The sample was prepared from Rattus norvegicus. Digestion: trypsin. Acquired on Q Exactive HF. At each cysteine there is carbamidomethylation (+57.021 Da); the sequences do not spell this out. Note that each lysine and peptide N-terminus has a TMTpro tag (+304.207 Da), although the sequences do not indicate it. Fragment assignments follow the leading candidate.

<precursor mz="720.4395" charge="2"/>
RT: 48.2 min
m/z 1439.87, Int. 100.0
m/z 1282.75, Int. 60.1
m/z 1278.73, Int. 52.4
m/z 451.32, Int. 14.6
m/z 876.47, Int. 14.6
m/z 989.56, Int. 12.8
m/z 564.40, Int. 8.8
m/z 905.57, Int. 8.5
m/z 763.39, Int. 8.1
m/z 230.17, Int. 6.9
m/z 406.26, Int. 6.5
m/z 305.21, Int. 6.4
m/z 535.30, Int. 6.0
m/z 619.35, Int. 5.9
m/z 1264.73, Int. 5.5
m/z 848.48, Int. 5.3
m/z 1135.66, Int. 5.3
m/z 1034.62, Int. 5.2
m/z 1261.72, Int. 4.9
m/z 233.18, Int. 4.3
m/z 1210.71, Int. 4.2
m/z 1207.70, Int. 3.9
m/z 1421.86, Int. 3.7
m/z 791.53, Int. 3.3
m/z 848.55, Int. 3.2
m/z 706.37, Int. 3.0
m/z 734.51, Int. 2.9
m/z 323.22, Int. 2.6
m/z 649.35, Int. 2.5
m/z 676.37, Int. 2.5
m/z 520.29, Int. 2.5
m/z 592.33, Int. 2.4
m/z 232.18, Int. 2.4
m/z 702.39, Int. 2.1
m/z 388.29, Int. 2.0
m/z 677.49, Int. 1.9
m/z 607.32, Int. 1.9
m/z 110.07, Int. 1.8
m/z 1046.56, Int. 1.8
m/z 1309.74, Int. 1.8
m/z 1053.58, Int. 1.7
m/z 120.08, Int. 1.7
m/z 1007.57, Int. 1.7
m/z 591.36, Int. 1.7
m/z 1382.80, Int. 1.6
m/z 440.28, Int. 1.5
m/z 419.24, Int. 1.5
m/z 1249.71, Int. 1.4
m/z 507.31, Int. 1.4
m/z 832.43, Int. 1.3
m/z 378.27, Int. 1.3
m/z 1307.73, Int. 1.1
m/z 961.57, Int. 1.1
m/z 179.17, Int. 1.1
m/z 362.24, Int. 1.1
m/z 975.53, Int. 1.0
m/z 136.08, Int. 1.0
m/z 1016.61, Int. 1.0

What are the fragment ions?
451.32 = y1+; 564.40 = y2+; 677.49 = y3+; 734.51 = y4+; 791.53 = y5+; 848.55 = y6+; 905.57 = y7+; 1034.62 = y8+; 406.26 = b1+; 535.30 = b2+; 592.33 = b3+; 649.35 = b4+; 706.37 = b5+; 763.39 = b6+; 876.47 = b7+; 989.56 = b8+; 1016.61 = y8-H2O+; 378.27 = a1+; 507.31 = a2+; 848.48 = a7+; 961.57 = a8+; 1439.87 = precursor+; 305.21 = cleaved tag

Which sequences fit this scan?
TEGGGGILK 99%

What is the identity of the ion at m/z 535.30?
The signal at m/z 535.30 is annotated b2+: the first 2 residues (TE), charge 1+.

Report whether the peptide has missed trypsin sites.
Zero missed sites.

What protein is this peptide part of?
Similar to BC003277 protein (Predicted), isoform CRA_a (Tmem51, A6ITY1), residues 50 to 58.

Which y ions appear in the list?
y1, y2, y3, y4, y5, y6, y7 and y8.